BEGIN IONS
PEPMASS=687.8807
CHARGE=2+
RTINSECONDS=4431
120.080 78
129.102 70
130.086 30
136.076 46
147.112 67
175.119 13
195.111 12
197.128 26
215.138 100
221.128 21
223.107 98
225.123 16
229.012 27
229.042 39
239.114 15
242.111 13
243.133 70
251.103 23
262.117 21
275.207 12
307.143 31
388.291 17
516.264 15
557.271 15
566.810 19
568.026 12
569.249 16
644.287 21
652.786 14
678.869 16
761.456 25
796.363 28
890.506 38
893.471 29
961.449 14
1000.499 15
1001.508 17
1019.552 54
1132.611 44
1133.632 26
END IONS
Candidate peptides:
- ELLEEMEILKK	99%
Modified residues: none | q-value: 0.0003 | Protein's organism: Homo sapiens
Matched peaks: 129.102: y1-18, 130.086: y1-17, 147.112: y1, 215.138: a2, 225.123: b2-18, 243.133: b2, 275.207: y2, 388.291: y3, 566.810: y9^2, 678.869: p-18^2, 761.456: y6, 890.506: y7, 1019.552: y8, 1132.611: y9

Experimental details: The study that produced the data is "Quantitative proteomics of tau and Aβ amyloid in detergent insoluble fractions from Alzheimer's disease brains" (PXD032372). Derived from Homo sapiens. The sample: material: frontal cortex; clinical group: Alzheimer's disease. Digested with trypsin. The spectra come from Orbitrap Eclipse, and fragmentation was by HCD.